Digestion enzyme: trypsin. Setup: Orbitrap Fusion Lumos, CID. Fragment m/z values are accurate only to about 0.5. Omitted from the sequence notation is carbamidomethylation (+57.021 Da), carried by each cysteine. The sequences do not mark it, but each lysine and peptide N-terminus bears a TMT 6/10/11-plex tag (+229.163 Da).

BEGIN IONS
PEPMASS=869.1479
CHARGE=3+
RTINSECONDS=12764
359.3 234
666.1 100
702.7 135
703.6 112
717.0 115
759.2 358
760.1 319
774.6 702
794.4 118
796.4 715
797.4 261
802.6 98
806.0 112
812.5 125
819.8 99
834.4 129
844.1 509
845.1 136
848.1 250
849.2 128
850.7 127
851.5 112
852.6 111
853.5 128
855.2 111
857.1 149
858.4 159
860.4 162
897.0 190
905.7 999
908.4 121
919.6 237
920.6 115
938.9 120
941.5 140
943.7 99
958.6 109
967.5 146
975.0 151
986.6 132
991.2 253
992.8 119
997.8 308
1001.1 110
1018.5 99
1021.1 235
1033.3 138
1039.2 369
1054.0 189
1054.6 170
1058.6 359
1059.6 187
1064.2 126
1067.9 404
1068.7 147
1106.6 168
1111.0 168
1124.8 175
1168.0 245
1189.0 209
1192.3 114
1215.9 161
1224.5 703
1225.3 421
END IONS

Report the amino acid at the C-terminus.
R, arginine.

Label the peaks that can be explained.
* 359.3 = b(1)
* 717.0 = b(9)++
* 774.6 = b(10)++
* 794.4 = y(12)++
* 796.4 = y(7)
* 797.4 = y(7) iso1
* 844.1 = y(13)++
* 848.1 = b(11)++
* 905.7 = b(12)++
* 908.4 = y(14)++
* 919.6 = b(6)
* 920.6 = b(6) iso1
* 997.8 = b(14)++
* 1018.5 = b(7)
* 1039.2 = y(16)++
* 1054.0 = b(15)++
* 1058.6 = y(9)
* 1059.6 = y(9) iso1
* 1067.9 = y(17)++
* 1111.0 = b(16)++
* 1168.0 = b(17)++

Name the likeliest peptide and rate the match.
EIGNFEVGKDFDALLINPR [99%]

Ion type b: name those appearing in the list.
b1, b6, b7, b9, b10, b11, b12, b14, b15, b16 and b17.

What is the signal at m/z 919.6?
m/z 919.6: b(6), the first 6 residues (EIGNFE), charge 1+.

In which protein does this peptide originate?
Guanine deaminase (Gda, Q9WTT6), residues 385 to 403.

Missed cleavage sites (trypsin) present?
The missed-cleavage count is 1, with no cut after K9.